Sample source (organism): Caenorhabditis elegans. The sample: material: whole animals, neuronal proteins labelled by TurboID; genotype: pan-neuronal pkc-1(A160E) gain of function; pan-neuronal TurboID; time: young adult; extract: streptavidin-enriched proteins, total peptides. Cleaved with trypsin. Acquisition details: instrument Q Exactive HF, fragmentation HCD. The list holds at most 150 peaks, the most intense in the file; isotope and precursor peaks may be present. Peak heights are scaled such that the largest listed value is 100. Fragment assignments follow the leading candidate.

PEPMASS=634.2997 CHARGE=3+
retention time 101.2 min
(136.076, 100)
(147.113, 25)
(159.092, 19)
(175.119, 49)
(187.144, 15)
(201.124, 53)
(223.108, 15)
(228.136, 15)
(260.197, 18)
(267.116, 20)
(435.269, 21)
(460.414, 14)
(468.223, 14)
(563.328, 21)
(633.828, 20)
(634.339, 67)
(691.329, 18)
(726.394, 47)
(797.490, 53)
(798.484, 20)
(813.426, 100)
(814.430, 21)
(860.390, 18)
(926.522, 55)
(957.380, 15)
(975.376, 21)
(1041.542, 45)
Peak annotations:
- 813.426: y6
- 136.076: immonium Y
- 926.522: y7
- 201.124: int(IS)
- 175.119: y1
- 726.394: y5
- 1041.542: y8
- 814.430: y6 M+1
- 563.328: y4
- 435.269: y3
- 975.376: b9
- 957.380: b9-H2O
- 468.223: b5-H2O
Proposed sequence: EKGGNC[+57.0215]DVDISYQFLR [highly likely]
Mods: carbamidomethylation on C6; Formula: C81H125N23O28S; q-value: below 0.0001; From protein: Tryptophan--tRNA ligase, cytoplasmic (wars-1, G5EDY2); Protein positions: 336-351; Organism: Caenorhabditis elegans